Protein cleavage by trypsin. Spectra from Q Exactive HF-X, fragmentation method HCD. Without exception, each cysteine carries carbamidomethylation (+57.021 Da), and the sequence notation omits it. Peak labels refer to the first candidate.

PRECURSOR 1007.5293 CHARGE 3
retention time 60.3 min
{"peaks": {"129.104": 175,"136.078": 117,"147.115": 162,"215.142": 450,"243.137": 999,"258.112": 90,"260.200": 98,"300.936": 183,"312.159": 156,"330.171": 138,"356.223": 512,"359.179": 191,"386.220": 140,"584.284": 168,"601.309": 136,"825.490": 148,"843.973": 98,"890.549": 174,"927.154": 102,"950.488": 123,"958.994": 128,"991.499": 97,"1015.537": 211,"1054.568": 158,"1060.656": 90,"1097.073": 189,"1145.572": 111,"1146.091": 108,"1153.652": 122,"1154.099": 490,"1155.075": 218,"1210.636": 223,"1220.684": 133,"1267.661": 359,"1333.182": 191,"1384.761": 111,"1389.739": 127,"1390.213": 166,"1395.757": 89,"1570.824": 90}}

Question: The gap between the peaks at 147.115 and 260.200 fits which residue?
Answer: Gap 113.085: leucine or isoleucine (L/I), residue mass 113.084.

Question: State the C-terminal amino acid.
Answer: Lysine, symbol K.

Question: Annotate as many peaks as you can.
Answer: y1-H2O 129.104 | imm Y 136.078 | y1 147.115 | a2 215.142 | b2 243.137 | y2 260.200 | int SIE-H2O 312.159 | int SIE 330.171 | b3 356.223 | int LMN 359.179 | b5-NH3 584.284 | b5 601.309 | y7 825.490 | y14++ 843.973 | y16-NH3++ 950.488 | y16++ 958.994 | b8 991.499 | y17++ 1015.537 | y9 1054.568 | y18++ 1097.073 | y19-NH3++ 1145.572 | y19++ 1154.099 | y20++ 1210.636 | y21++ 1267.661 | y22++ 1333.182 | y12 1395.757

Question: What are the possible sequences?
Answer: {"LELMNINYIDDYKELVNDHSIEVLK": "99%"}